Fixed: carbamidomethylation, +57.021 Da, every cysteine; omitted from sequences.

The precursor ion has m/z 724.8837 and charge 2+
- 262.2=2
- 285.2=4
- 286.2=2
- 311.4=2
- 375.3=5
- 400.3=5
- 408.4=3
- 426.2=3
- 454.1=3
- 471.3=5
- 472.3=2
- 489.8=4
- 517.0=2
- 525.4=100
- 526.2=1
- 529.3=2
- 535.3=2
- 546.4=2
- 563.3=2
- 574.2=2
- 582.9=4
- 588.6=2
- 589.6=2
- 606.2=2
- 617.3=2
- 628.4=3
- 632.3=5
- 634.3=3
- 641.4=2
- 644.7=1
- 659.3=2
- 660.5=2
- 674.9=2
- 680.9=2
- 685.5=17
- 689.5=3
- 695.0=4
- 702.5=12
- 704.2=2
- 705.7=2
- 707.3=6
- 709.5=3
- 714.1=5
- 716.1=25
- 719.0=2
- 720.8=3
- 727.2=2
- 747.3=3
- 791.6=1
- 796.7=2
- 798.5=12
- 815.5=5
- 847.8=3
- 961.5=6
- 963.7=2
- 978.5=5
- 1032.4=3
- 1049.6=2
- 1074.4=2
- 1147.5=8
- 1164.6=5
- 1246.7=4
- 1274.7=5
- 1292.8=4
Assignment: ANVDAYLGGGRLSR (very high)
Mods: none
Formula: C61H101N21O20
Calculated monoisotopic mass: 1447.7532 Da
Mass error: -0.2 ppm
Share of listed intensity explained: 74%
Cleavages seen: 9 of 13
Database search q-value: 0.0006
Species: Caenorhabditis elegans
Measured neutral mass: 1447.753 Da
Order not fixed by the main ion series: N2-V3, G8-R11
Marked peaks:
- 262.2=2 y2+
- 285.2=4 b3+
- 286.2=2 ?
- 311.4=2 ?
- 375.3=5 y3+
- 400.3=5 b4+
- 408.4=3 y8++
- 426.2=3 ?
- 454.1=3 b5-NH3+
- 471.3=5 b5+
- 472.3=2 b5+ M+1
- 489.8=4 y9++
- 517.0=2 ?
- 525.4=100 y10++
- 526.2=1 ?
- 529.3=2 ?
- 535.3=2 ?
- 546.4=2 ?
- 563.3=2 ?
- 574.2=2 ?
- 582.9=4 y11++
- 588.6=2 ?
- 589.6=2 ?
- 606.2=2 ?
- 617.3=2 b6-NH3+
- 628.4=3 y6-NH3+
- 632.3=5 ?
- 634.3=3 b6+
- 641.4=2 ?
- 644.7=1 ?
- 659.3=2 ?
- 660.5=2 ?
- 674.9=2 ?
- 680.9=2 ?
- 685.5=17 y7-NH3+
- 689.5=3 y13++
- 695.0=4 ?
- 702.5=12 y7+
- 704.2=2 ?
- 705.7=2 ?
- 707.3=6 ?
- 709.5=3 ?
- 714.1=5 ?
- 716.1=25 precursor-H2O++
- 719.0=2 ?
- 720.8=3 ?
- 727.2=2 ?
- 747.3=3 b7+
- 791.6=1 ?
- 796.7=2 ?
- 798.5=12 y8-NH3+
- 815.5=5 y8+
- 847.8=3 ?
- 961.5=6 y9-NH3+
- 963.7=2 ?
- 978.5=5 y9+
- 1032.4=3 ?
- 1049.6=2 y10+
- 1074.4=2 ?
- 1147.5=8 y11-NH3+
- 1164.6=5 y11+
- 1246.7=4 ?
- 1274.7=5 b13+
- 1292.8=4 ?

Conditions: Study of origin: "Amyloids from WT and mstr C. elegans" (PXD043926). Material from Caenorhabditis elegans was analysed. The peptides come from proteins digested with trypsin. MS2 spectra: HCD, acquired on Orbitrap Fusion Lumos. Expect fragment mass errors of up to 0.5 m/z.